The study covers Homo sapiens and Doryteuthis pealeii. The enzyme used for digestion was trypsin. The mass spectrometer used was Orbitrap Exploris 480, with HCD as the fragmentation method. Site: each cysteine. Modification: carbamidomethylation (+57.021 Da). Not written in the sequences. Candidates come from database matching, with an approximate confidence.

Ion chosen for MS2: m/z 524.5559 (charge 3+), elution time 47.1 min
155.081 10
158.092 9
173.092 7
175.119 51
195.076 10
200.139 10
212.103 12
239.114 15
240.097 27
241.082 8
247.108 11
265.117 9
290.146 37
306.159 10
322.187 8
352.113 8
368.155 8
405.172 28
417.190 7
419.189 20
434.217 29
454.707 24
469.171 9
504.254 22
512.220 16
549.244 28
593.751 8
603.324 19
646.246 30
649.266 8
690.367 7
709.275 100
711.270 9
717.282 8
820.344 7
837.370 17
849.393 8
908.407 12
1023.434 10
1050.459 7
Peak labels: 175.119 y1 +R | 306.159 y2 +M | 434.217 y3 +Q | 549.244 y4 +D | 709.275 y5 +C | 837.370 y6 +K | 419.189 y6^2 | 908.407 y7 +A | 454.707 y7^2 | 593.751 y9^2 +YD | 158.092 y1-NH3 | 417.190 y3-NH3 | 820.344 y6-NH3 | 649.266 y10-H2O^2 | 239.114 b2-H2O | 240.097 b2-NH3 | 368.155 b3-H2O | 646.246 b5-H2O | 717.282 b6-H2O | 200.139 internal AK
Proposed peptide: QQEYDAKCDQMR [almost certain, 99%]
Molecular formula: C62H98N20O24S2 | Calculated monoisotopic mass: 1570.6504 Da | Mass error: -2.9 ppm | Cleavages seen: 8 of 11 | Neutral mass: 1570.646 Da | Termini: one end was not made by the enzyme